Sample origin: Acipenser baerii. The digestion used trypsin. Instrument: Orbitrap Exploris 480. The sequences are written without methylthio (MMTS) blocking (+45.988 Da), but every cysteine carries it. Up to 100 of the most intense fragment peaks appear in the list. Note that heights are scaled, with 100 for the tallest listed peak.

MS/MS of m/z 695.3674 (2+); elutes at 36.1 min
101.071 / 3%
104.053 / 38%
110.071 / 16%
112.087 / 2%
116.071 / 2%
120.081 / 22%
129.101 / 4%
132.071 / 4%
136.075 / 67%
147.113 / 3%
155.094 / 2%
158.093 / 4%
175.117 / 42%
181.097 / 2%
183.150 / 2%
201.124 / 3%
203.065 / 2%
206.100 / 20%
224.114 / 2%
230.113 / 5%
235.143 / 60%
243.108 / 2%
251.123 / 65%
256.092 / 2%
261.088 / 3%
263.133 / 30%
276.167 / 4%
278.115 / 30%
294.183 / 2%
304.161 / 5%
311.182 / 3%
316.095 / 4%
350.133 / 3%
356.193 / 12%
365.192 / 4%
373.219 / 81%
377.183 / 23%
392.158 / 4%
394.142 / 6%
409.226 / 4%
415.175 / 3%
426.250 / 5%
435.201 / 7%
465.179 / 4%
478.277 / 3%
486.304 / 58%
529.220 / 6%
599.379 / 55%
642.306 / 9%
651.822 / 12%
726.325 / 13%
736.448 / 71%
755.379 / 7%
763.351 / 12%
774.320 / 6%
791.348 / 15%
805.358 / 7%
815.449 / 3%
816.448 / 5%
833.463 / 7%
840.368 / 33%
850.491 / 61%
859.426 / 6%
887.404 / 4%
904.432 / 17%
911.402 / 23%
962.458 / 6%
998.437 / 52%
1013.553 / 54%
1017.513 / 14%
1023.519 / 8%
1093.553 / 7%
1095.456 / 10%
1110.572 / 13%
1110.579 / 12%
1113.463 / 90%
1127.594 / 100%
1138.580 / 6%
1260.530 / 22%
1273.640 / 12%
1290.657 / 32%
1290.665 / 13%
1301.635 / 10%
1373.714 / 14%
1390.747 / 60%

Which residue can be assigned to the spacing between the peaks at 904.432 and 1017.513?
For a gap of 113.081, the match is leucine or isoleucine (L/I), with residue mass 113.084.

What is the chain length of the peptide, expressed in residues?
11 residues long.

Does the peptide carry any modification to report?
No.

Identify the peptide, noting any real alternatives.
{"VYNYNHLLPTR": "99%"}

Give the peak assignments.
y9+ (1127.59), y3+ (373.22), y6+ (736.45), Y immonium (136.08), y7+ (850.49), a2+ (235.14), y4+ (486.30), y8+ (1013.55), y1+ (175.12), y10+ (1290.66), YN internal (278.12), b3+ (377.18), b7+ (904.43), H immonium (110.07), b6+ (791.35), b8+ (1017.51), y9-NH3+ (1110.57), a6+ (763.35), y3-NH3+ (356.19), y10-NH3+ (1273.64), y7-NH3+ (833.46), b6-NH3+ (774.32), b7-NH3+ (887.40), y2+ (276.17), y1-NH3+ (158.09), NHL internal (365.19), NYN internal (392.16), YNH internal (415.18), NHLL internal (478.28), R-NH3 immonium (112.09)

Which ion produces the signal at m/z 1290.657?
m/z 1290.657 represents y10+, namely the last 10 residues (YNYNHLLPTR), charge 1+.

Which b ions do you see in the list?
b3, b6, b7 and b8.

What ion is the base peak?
m/z 1127.594 is assigned as y9+, that is, the last 9 residues (NYNHLLPTR), charge 1+.